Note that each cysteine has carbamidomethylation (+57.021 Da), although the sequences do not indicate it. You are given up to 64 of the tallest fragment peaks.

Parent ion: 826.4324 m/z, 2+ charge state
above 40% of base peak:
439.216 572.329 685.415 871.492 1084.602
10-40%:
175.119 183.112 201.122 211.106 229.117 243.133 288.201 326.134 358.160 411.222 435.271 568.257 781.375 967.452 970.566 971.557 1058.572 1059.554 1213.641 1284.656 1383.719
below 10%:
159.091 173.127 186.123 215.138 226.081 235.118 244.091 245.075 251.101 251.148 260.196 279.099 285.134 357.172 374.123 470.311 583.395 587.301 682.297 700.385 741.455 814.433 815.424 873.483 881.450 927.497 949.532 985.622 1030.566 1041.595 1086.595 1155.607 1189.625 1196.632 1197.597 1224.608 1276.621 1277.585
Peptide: [-17.0265]-QVDLENVWLHFIR (confidence 0.99)
Calculated monoisotopic mass: 1650.8518 Da; Backbone bonds with an ion: 11 of 12; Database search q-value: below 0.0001; Protein: Procollagen-lysine,2-oxoglutarate 5-dioxygenase 2 (PLOD2, O00469); Location: 615-627; Measured neutral mass: 1650.850 Da; Order not fixed by the main ion series: Q1-V2
Ion assignments:
159.09: imm W
175.12: y1
183.11: a2
201.12: DL-CO internal
211.11: b2
215.14: LE-CO internal
226.08: EN-H2O internal
229.12: DL internal
243.13: LE internal
244.09: EN internal
251.15: LH internal
285.13: HF internal
288.20: y2
326.13: b3
358.16: DLE internal
411.22: a4
435.27: y3
439.22: b4
568.26: b5
572.33: y4
682.30: b6
685.42: y5
781.38: b7
871.49: y6
967.45: b8
970.57: y7
1084.60: y8
1196.63: y9-NH3
1213.64: y9

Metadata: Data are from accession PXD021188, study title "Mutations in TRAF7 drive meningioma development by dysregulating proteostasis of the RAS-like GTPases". The material is from Homo sapiens. Recorded for this sample: material: primary meningeal cells; extract: tryptic digest, total proteome. Protein cleavage by trypsin. MS used: Q Exactive HF.